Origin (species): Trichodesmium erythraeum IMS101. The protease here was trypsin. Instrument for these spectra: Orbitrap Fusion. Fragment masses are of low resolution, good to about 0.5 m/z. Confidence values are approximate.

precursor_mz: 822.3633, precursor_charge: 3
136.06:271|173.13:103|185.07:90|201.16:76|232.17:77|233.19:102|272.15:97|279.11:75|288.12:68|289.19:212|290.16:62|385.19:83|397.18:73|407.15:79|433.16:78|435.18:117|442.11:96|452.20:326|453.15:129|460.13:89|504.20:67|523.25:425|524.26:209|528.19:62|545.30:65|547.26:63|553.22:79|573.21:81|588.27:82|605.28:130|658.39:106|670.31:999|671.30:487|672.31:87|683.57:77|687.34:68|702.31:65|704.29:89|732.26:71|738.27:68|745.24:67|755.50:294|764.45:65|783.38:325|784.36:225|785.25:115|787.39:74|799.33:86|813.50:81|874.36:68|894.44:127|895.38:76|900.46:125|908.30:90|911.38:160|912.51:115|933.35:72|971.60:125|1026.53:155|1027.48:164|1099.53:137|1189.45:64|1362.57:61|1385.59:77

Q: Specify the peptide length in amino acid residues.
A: 23 residues long.

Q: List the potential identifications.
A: VTTTEGDIDGDGDYDQIFAYGGR
Chance of being right: 0.99
Alternative assignments: n/a

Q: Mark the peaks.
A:
136.06	imm. Y
173.13	a2
201.16	b2
232.17	y2
272.15	y3-17
289.19	y3
385.19	b4-18
435.18	y4-17
452.20	y4
453.15	y4 13C
504.20	a5
523.25	y5
553.22	b11(2+)
670.31	y6
671.30	y6 13C
704.29	b7
783.38	y7
799.33	b8-18
894.44	y8-17
895.38	y8-17 13C
911.38	y8
912.51	y8 13C
1026.53	y9
1189.45	y10

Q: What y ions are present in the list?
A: y2, y3, y4, y5, y6, y7, y8, y9 and y10.

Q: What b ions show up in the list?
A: b2, b7 and b11.

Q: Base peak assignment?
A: m/z 670.31: y6, the last 6 residues (FAYGGR), charge 1+.

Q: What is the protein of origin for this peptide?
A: Hemolysin-type calcium-binding region (Tery_3467, Q10YW6), residues 768 to 790.